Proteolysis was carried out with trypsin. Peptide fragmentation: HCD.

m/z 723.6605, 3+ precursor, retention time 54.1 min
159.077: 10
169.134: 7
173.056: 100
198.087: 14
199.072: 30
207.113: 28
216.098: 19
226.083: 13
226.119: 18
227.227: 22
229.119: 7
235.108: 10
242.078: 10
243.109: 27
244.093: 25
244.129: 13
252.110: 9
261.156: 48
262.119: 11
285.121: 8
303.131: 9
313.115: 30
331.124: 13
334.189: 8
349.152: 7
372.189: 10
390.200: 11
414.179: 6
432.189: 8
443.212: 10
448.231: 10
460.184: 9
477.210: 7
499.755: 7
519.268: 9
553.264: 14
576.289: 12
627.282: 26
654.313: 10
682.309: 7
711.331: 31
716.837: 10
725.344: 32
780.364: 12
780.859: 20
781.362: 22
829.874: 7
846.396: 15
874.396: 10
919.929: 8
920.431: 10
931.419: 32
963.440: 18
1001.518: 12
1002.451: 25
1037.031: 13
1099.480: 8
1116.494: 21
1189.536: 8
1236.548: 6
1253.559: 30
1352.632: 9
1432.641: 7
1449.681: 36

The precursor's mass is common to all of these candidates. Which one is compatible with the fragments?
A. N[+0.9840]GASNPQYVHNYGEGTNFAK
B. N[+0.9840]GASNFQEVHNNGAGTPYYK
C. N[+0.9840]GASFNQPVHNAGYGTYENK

C, peptide N[+0.9840]GASFNQPVHNAGYGTYENK. Count of matched b and y ions: 5 for A, 7 for B and 20 for C.

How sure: 95%
Ions assigned:
m/z 159.077: AS internal
m/z 173.056: b2
m/z 207.113: SF-28 internal
m/z 216.098: a3
m/z 226.083: b3-18
m/z 226.119: QP internal
m/z 235.108: SF internal
m/z 243.109: NQ internal
m/z 244.093: b3
m/z 244.129: y2-17
m/z 252.110: HN internal
m/z 261.156: y2
m/z 262.119: FN internal
m/z 303.131: a4
m/z 313.115: b4-18
m/z 331.124: b4
m/z 334.189: PVH internal
m/z 349.152: SFN internal
m/z 372.189: y3-18
m/z 390.200: y3
m/z 448.231: PVHN internal
m/z 460.184: b5-18
m/z 477.210: SFNQ internal
m/z 519.268: PVHNA internal
m/z 553.264: y4
m/z 576.289: PVHNAG internal
m/z 627.282: y11^2
m/z 654.313: y5
m/z 711.331: y6
m/z 716.837: y13-17^2
m/z 725.344: y13^2
m/z 780.364: y14-18^2
m/z 780.859: y14-17^2
m/z 781.362: y14-17^2 isotope
m/z 846.396: y15^2
m/z 874.396: y7
m/z 919.929: y16^2
m/z 920.431: y16^2 isotope
m/z 931.419: y8
m/z 963.440: y17^2
m/z 1002.451: y9
m/z 1099.480: y10-17
m/z 1116.494: y10
m/z 1253.559: y11
m/z 1352.632: y12
m/z 1432.641: y13-17
m/z 1449.681: y13